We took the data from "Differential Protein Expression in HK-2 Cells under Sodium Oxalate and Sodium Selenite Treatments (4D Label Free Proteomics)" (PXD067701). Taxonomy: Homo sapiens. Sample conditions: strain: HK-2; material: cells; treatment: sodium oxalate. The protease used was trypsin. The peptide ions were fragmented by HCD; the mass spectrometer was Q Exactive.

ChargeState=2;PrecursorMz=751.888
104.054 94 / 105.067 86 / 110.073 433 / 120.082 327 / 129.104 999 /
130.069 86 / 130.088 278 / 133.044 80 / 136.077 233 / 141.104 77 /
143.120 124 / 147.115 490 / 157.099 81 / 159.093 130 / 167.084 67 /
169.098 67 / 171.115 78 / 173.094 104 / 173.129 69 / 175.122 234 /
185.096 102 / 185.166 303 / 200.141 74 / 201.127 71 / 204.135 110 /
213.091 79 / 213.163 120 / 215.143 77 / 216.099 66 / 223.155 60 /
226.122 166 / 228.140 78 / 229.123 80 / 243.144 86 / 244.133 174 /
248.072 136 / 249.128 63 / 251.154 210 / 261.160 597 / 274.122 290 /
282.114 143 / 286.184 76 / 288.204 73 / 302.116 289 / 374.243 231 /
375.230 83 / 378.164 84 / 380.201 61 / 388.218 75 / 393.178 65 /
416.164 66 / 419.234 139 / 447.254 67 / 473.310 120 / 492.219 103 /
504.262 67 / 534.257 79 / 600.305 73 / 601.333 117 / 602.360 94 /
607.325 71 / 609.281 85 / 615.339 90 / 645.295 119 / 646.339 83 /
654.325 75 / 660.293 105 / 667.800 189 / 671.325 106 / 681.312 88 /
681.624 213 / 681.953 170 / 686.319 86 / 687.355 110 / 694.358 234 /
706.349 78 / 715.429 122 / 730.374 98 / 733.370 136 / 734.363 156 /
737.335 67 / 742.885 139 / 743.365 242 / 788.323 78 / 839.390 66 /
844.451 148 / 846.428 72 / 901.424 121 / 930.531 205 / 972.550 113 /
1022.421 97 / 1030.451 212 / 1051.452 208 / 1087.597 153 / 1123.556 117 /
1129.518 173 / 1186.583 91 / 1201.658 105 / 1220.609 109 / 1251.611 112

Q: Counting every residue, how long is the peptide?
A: Residues: 12.

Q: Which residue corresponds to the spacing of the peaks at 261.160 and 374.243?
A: Taking the difference yields 113.083, in agreement with leucine or isoleucine (L/I), residue mass 113.084.

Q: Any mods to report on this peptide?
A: Modifications to report: none.

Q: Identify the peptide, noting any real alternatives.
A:
1. DWNDKEIEVLNK (prob. 0.99)

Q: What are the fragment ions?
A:
- 147.115: y1
- 261.160: y2
- 374.243: y3
- 473.310: y4
- 602.360: y5
- 715.429: y6
- 1087.597: y9
- 1201.658: y10
- 601.333: y10(2+)
- 694.358: y11(2+)
- 302.116: b2
- 416.164: b3
- 788.323: b6
- 901.424: b7
- 1030.451: b8
- 1129.518: b9
- 129.104: y1-H2O
- 130.088: y1-NH3
- 244.133: y2-NH3
- 274.122: a2
- 742.885: precursor-H2O(2+)
- 743.365: precursor-NH3(2+)
- 159.093: W immonium

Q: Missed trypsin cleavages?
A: The number of missed sites is 1: after K5.

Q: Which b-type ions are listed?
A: b2, b3, b6, b7, b8 and b9.

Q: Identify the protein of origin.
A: Obg-like ATPase 1 (OLA1, Q9NTK5), residues 205 to 216.

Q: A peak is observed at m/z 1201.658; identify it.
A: The annotation at m/z 1201.658 is y10, which stands for the last 10 residues (NDKEIEVLNK), charge 1+.